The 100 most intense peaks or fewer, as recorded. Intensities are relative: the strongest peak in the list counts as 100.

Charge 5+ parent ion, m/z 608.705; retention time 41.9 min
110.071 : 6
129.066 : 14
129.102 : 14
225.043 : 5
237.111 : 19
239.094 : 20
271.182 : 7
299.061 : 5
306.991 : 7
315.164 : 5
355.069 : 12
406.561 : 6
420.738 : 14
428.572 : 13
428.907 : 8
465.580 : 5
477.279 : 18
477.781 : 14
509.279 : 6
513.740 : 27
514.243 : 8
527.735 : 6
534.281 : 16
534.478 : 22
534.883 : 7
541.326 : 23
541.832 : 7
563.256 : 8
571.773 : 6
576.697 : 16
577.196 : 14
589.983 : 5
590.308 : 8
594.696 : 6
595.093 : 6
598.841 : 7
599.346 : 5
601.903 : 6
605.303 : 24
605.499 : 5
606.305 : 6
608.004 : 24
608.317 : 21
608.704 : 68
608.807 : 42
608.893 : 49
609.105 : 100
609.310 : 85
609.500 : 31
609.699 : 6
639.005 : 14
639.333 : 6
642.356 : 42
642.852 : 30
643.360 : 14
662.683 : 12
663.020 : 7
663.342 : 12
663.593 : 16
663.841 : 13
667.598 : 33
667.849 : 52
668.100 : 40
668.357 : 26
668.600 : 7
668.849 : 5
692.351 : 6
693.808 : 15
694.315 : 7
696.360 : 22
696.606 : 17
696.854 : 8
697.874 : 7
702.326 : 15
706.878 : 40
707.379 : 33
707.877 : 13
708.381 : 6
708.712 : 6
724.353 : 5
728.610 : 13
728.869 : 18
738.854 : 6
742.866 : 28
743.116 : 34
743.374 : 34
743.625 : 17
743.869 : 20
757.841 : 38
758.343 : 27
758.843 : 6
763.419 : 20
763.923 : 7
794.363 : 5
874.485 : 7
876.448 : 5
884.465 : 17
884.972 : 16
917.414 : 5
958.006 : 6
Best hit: AGEDPYRQHAFNQLESDKLSPDRPIR
P(correct): 0.99
Competing matches: n/a
PTMs: none
Molecular formula: C131H203N41O43
Monoisotopic mass: 3038.4958 Da
Protein match: Polypeptide N-acetylgalactosaminyltransferase 16 (GALNT16, Q8N428)
Protein positions: 81-106
Protein's organism: Homo sapiens
Precursor neutral mass: 3038.489 Da
Fragment ions: y4++ = 271.182 | y7++ = 420.738 | y8++ = 477.279 | y9++ = 541.326 | y10++ = 598.841 | y11++ = 642.356 | y11+++ = 428.572 | y12++ = 706.878 | y13++ = 763.419 | y13+++ = 509.279 | y15++ = 884.465 | y15+++ = 589.983 | y16++ = 958.006 | y16+++ = 639.005 | y17+++ = 662.683 | b2+ = 129.066 | b8+ = 917.414 | b9++ = 527.735 | b10++ = 563.256 | b12++ = 693.808 | b13++ = 757.841 | y12-H2O++ = 697.874 | precursor-NH3^5 = 605.303 | precursor^5 = 608.704 | immonium H = 110.071 | y11+++ iso1 = 428.907 | y8++ iso1 = 477.781 | y9++ iso1 = 541.832 | y10++ iso1 = 599.346 | precursor-NH3^5 iso1 = 605.499 | y17+++ iso1 = 663.020 | b12++ iso1 = 694.315 | y12++ iso1 = 707.379 | y12++ iso2 = 707.877 | y12++ iso3 = 708.381 | b13++ iso1 = 758.343 | b13++ iso2 = 758.843 | y13++ iso1 = 763.923 | y15++ iso1 = 884.972

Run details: The sample was taken from Homo sapiens. Enzyme used for proteolysis: trypsin. The data were collected using HCD fragmentation.